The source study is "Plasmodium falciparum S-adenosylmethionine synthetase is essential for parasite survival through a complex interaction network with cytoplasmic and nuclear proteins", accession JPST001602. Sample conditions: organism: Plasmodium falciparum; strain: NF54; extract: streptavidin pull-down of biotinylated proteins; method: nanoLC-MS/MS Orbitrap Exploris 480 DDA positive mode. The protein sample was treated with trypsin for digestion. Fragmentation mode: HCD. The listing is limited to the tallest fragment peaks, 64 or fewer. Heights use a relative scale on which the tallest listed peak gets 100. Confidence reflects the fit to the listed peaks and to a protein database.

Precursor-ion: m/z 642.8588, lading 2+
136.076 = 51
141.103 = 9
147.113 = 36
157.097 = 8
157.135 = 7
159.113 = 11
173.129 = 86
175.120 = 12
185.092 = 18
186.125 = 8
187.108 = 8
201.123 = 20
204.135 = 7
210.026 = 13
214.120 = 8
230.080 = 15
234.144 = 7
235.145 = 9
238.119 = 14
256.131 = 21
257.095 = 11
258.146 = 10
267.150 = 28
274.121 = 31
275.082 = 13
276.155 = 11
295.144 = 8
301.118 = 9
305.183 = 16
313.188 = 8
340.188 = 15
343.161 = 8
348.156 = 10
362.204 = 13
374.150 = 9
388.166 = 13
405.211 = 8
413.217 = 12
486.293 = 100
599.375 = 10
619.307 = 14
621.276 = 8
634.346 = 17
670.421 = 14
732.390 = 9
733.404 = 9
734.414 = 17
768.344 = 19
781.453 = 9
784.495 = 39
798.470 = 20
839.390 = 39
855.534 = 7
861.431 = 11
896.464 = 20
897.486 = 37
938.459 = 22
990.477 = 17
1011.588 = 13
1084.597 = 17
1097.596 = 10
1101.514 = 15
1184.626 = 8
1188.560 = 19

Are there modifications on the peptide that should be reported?
Yes (carbamidomethylation on C2).

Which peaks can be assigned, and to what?
147.11 = y1 +K, 276.16 = y2 +E, 486.29 = y4 +PL, 599.38 = y5 +I, 670.42 = y6 +A, 798.47 = y7 +Q, 1011.59 = y9 +NV, 274.12 = b2 +IC[+57.0215], 388.17 = b3 +N, 896.46 = b8, 258.15 = y2-H2O, 781.45 = y7-NH3, 634.35 = precursor-NH3²⁺, 313.19 = internal QAI, 340.19 = internal PLE, 374.15 = internal C[+57.0215]NV, 413.22 = internal NVQA

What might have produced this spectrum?
IC[+57.0215]NVQAIPLEK
Reliability: 90%

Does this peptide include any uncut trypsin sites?
Count: 0.

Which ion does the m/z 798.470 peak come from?
The ion y7 gives the peak at m/z 798.470; it corresponds to the last 7 residues (QAIPLEK), charge 1+.

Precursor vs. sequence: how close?
The m/z calculates to 642.8527, so the error is +9.6 ppm.